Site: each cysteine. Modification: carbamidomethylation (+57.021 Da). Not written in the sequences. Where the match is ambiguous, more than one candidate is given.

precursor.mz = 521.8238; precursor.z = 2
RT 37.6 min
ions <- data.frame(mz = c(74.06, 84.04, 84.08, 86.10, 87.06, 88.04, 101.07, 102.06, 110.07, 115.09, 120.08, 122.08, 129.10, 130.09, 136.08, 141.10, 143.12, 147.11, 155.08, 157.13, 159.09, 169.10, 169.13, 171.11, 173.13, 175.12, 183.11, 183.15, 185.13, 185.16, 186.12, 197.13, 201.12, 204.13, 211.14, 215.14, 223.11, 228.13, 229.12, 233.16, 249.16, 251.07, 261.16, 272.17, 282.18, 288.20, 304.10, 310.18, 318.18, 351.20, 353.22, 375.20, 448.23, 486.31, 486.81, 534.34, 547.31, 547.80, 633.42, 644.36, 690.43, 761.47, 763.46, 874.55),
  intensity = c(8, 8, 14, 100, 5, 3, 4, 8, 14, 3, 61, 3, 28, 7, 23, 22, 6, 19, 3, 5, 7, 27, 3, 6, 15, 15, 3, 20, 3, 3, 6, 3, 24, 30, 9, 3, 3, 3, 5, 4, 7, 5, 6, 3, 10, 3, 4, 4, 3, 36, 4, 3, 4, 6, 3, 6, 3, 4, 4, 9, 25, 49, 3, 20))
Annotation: [(86.10, "imm. L/I"), (120.08, "imm. F"), (141.10, "a2"), (157.13, "int. IA-CO"), (169.10, "b2"), (175.12, "y1"), (183.15, "int. PI-CO"), (185.13, "int. IA"), (211.14, "int. PI"), (228.13, "int. AGV"), (233.16, "int. FL-CO"), (261.16, "int. FL"), (282.18, "b3"), (288.20, "y2"), (353.22, "b4"), (534.34, "y4"), (690.43, "y6"), (761.47, "y7"), (874.55, "y8")]
Interpretation: APIAGVVFLR (0.99)
Modifications: none | Elemental formula: C50H83N13O11 | Monoisotopic mass: 1041.6335 Da | Mass error: -0.4 ppm | Explained intensity: 52% | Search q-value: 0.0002 | Protein match: Superoxide dismutase copper/zinc binding domain-containing protein (pdam_00012894, A0A3M6UYP7) | Protein positions: 202-211 | Measured neutral mass: 1041.633 Da | Order taken from the database: A1-P2, G5-V6, V7-F8

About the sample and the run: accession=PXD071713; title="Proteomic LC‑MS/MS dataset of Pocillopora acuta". Species: Pocillopora acuta. Conditions of this sample: material: whole larvae (pool of 10); time: stage 4 settler. Enzyme used for proteolysis: trypsin. Spectra were acquired by HCD fragmentation; the instrument was Q Exactive HF.